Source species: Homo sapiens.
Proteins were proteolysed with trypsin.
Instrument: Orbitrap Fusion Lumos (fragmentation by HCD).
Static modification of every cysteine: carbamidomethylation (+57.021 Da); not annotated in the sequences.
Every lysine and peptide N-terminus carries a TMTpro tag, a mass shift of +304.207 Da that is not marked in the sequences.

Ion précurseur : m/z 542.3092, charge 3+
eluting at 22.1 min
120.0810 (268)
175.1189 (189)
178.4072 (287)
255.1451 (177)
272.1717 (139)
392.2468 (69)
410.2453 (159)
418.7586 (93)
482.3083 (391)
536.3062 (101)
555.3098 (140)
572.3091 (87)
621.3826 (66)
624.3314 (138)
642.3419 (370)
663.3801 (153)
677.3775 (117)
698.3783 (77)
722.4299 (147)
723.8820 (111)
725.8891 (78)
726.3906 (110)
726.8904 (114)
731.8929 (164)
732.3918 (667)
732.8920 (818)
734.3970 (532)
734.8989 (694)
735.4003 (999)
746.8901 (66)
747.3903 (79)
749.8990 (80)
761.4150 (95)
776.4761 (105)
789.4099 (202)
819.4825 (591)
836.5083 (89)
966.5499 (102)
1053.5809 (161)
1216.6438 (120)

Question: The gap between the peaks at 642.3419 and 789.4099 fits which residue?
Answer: The match is phenylalanine (F): gap 147.0680, residue mass 147.0684.

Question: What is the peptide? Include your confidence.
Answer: SYSFPTRPIPR, probability 0.99

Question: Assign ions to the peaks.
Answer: 819.4825 (y7-NH3+); 482.3083 (y4+); 642.3419 (b3+); 120.0810 (imm F); 789.4099 (b4+); 175.1189 (y1+); 255.1451 (y2-NH3+); 1053.5809 (y9-NH3+); 410.2453 (y7-NH3++); 722.4299 (y6-NH3+); 555.3098 (b2+); 272.1717 (y2+); 624.3314 (b3-H2O+); 1216.6438 (y10-NH3+); 677.3775 (b9++); 966.5499 (y8-NH3+); 536.3062 (precursor-H2O+++); 761.4150 (a4+); 418.7586 (y7++); 836.5083 (y7+); 572.3091 (b7++); 392.2468 (b1+); 621.3826 (y5-NH3+)

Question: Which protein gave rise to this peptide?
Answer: Hypoxia-inducible factor 1-alpha inhibitor (HIF1AN, Q9NWT6), residues 34 to 44.

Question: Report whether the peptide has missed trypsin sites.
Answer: Zero.

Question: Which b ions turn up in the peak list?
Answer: b1, b2, b3, b4, b7 and b9.

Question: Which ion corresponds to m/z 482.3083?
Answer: The ion observed at m/z 482.3083 is y4+. It represents the last 4 residues (PIPR), charge 1+.